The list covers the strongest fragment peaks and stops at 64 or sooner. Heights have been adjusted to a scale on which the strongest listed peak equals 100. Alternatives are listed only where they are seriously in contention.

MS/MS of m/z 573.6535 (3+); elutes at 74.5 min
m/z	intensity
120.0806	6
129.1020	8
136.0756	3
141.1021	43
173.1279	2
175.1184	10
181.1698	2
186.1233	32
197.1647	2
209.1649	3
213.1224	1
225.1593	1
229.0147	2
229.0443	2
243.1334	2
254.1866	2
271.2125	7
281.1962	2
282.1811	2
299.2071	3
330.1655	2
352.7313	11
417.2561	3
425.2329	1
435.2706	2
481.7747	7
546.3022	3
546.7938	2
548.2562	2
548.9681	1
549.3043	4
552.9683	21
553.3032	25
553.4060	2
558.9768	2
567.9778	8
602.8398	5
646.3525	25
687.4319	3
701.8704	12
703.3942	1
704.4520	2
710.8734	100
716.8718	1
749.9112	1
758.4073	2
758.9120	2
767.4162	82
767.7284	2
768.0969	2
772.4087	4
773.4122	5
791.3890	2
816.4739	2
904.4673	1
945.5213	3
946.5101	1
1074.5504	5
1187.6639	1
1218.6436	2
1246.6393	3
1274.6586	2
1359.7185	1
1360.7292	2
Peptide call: K(+57.02)IESLEEEIRFLR (0.50); alternatively (+57.02)-KIESLEEEIRFLR (0.35)
Too few site-determining ions to place the modification firmly.
Protein: Glial fibrillary acidic protein (GFAP, P14136)
Position in protein: 189-201
Observed mass: 1717.939 Da
Labelled peaks (top candidate):
m/z 120.0806: imm F
m/z 141.1021: b2-H2O++
m/z 175.1184: y1+
m/z 243.1334: internal IE
m/z 271.2125: a2+
m/z 281.1962: b2-H2O+
m/z 282.1811: b2-NH3+
m/z 299.2071: b2+
m/z 330.1655: internal IES
m/z 352.7313: y5++
m/z 417.2561: y6++
m/z 435.2706: y3+
m/z 481.7747: y7++
m/z 546.3022: internal EIRF
m/z 567.9778: precursor-NH3+++
m/z 602.8398: y9++
m/z 646.3525: y10++
m/z 687.4319: y5-NH3+
m/z 701.8704: y11-H2O++
m/z 704.4520: y5+
m/z 710.8734: y11++
m/z 758.4073: y12-H2O++
m/z 758.9120: y12-H2O++ isotope
m/z 767.4162: y12++
m/z 816.4739: y6-NH3+
m/z 945.5213: y7-NH3+
m/z 1074.5504: y8-NH3+

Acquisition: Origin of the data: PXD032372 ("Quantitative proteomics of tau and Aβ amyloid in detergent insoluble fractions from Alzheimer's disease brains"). The biological source of the sample is Homo sapiens. The proteins underwent Lys-N digestion. Spectra were recorded on Orbitrap Eclipse using HCD fragmentation.